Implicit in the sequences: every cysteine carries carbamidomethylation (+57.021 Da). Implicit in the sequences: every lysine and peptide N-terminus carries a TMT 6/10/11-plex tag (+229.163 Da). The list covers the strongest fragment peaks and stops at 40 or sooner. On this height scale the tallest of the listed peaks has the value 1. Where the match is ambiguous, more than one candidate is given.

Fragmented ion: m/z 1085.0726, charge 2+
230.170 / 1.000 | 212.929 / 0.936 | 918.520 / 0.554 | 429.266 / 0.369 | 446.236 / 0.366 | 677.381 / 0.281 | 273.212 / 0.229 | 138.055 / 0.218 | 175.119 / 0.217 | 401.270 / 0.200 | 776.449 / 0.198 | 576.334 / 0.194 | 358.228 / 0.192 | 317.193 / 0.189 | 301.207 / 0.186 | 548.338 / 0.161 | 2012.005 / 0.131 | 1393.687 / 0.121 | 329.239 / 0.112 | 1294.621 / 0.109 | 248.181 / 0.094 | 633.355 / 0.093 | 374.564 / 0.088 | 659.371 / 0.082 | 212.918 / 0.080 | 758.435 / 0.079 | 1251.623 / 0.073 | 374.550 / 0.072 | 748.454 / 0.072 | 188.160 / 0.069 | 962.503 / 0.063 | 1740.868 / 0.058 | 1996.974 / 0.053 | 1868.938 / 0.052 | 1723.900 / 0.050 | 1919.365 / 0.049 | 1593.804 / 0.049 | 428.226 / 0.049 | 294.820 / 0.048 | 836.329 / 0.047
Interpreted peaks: tag ion (230.170) | b5 (677.381) | a1 (273.212) | y1 (175.119) | b2 (358.228) | b1 (301.207) | b5-H2O (659.371) | y17 (1868.938)
Ranked matches:
- AGGVYNMVVTRDTSRASR (0.90)
PTMs: only the fixed ones | Formula: C87[13C]4H154N29[15N]O29S | Calculated mass: 2168.1323 Da | Backbone bonds with an ion: 4 of 17 | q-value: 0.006

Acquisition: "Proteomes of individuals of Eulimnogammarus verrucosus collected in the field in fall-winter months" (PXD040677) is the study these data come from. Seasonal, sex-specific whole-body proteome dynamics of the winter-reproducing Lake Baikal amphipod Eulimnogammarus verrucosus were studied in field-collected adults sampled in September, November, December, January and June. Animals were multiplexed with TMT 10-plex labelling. Sample details: organism: Eulimnogammarus verrucosus; material: whole body; setting: lake littoral, field collected. enzyme=trypsin. The data come from Q Exactive HF. Peaks come from MaxQuant's processed lists, in which most multiply charged fragments are given as 1+.